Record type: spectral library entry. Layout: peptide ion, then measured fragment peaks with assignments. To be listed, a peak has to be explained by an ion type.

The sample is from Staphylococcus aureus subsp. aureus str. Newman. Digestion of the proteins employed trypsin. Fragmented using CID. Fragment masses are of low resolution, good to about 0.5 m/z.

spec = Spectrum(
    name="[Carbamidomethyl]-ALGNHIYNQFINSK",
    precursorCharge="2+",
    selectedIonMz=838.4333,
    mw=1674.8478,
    peaks=[(1442.80,16,"b12"),(1434.88,23,"y12"),(1329.72,21,"b11+i"),(1328.76,46,"b11"),(1264.84,9,"y10+i"),(1263.71,19,"y10"),(1216.64,13,"b10+i"),(1215.62,32,"b10"),(1127.80,13,"y9+i"),(1126.76,46,"y9"),(1069.56,10,"b9+i"),(1068.58,29,"b9"),(1014.58,29,"y8+i"),(1013.54,100,"y8"),(940.51,20,"b8"),(850.39,19,"y7"),(829.78,71,"prec-H2O^2"),(826.53,30,"b7"),(774.74,16,"y13^2"),(736.45,13,"y6"),(718.07,35,"y12^2"),(664.46,9,"b6+i"),(663.38,48,"b6"),(635.41,12,"a6"),(608.34,29,"y5"),(550.26,48,"b5"),(534.99,14,"b9^2"),(522.30,16,"a5"),(461.29,16,"y4"),(348.19,20,"y3")]
)
Reliability: probable, 90%

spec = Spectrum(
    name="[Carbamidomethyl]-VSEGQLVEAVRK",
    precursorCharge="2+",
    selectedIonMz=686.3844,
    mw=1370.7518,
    peaks=[(1215.73,34,"y11"),(1129.63,20,"y10+i"),(1128.67,53,"y10"),(1000.68,26,"y9+i"),(999.65,62,"y9"),(982.59,20,"y9-NH3"),(942.66,19,"y8"),(814.54,65,"y7"),(770.47,26,"b7"),(702.53,20,"y6+i"),(701.46,59,"y6"),(677.13,100,"prec-H2O^2"),(671.40,56,"b6"),(613.42,23,"b11^2"),(608.49,33,"y11^2"),(602.38,73,"y5"),(564.98,29,"y10^2"),(473.41,45,"y4")]
)
Reliability: probable, 85%